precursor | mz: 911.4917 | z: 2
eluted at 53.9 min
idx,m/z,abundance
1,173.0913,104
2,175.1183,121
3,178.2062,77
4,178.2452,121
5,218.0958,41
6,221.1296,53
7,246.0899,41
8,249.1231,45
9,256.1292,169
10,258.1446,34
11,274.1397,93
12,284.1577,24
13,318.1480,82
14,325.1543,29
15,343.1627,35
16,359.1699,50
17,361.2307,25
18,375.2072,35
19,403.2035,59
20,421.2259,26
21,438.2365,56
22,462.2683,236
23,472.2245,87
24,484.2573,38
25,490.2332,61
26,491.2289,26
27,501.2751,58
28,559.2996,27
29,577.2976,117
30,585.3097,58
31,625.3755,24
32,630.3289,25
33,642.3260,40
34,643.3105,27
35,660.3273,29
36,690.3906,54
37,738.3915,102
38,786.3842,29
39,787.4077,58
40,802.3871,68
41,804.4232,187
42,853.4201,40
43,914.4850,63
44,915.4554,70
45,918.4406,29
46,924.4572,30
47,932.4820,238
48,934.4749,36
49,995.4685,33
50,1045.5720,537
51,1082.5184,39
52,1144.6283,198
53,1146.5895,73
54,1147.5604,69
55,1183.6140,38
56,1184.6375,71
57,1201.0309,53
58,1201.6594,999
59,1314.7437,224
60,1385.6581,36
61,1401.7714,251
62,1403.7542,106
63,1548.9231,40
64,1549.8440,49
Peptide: TATFSIGVLQNIDTSVR
Match confidence: 0.99
Alternatives: nothing close
PTMs: none
Molecular formula: C79H132N22O27
Calculated mass: 1820.9632 Da
Precursor error: +3.1 ppm
Share of listed intensity explained: 68%
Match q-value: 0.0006
Observed mass: 1820.969 Da
Order not fixed by the main ion series: T1-A2, T14-V16
Identified fragments: 173.0913 b2 | 175.1183 y1 | 221.1296 internal-TF-CO | 249.1231 internal-TF | 256.1292 b3-H2O | 258.1446 internal-SIG | 274.1397 b3 | 343.1627 internal-NID | 403.2035 b4-H2O | 462.2683 y4 | 490.2332 b5-H2O | 577.2976 y5 | 660.3273 b7-H2O | 690.3906 y6 | 787.4077 y7-NH3 | 804.4232 y7 | 914.4850 y8-H2O | 915.4554 y8-NH3 | 932.4820 y8 | 1045.5720 y9 | 1144.6283 y10 | 1184.6375 y11-NH3 | 1201.6594 y11 | 1314.7437 y12 | 1401.7714 y13

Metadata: Source organism: Pyropia haitanensis. Conditions of this sample: material: thalli; treatment: hydrated (control). For digestion, trypsin was used. The instrument was Orbitrap Fusion Lumos, and the fragmentation method was HCD.